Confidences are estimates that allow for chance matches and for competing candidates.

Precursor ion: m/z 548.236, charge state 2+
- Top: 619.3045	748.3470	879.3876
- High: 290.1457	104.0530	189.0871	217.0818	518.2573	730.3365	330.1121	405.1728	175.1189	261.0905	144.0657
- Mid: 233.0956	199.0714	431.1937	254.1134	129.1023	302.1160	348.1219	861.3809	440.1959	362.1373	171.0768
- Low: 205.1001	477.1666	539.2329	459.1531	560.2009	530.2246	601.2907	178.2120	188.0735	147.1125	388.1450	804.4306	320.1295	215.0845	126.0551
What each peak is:
ion	m/z
y(1) +R	175.12
y(2) +D	290.15
y(3) +D	405.17
y(4) +I	518.26
y(5) +T	619.30
y(6) +E	748.35
y(7) +M	879.39
y(7)++	440.20
b(2) +DT	217.08
b(3) +M	348.12
b(4) +E	477.17
y(3)-NH3	388.15
y(5)-H2O	601.29
y(6)-H2O	730.34
y(7)-H2O	861.38
y(7)-H2O++	431.19
b(2)-H2O	199.07
b(3)-H2O	330.11
b(4)-H2O	459.15
b(5)-H2O	560.20
a(2)	189.09
a(3)	320.13
precursor-H2O++	539.23
TM-CO internal	205.10
TM-H2O internal	215.08
TM internal	233.10
ME internal	261.09
TME internal	362.14
imm M	104.05
ID: DTMETIDDR
Estimated confidence: 0.99
Elemental formula: C42H70N12O20S
Bond coverage: 7 of 8
Neutral mass: 1094.457 Da
Residues whose order the peaks leave open: D1-T2

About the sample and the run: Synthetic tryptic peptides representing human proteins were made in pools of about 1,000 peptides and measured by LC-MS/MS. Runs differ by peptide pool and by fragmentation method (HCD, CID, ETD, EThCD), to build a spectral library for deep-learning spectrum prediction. Experimental condition: run type: standard; material: synthetic tryptic peptide pool. Fragmentation was carried out by HCD, with Orbitrap Fusion ETD as the instrument. Material: synthetic peptides.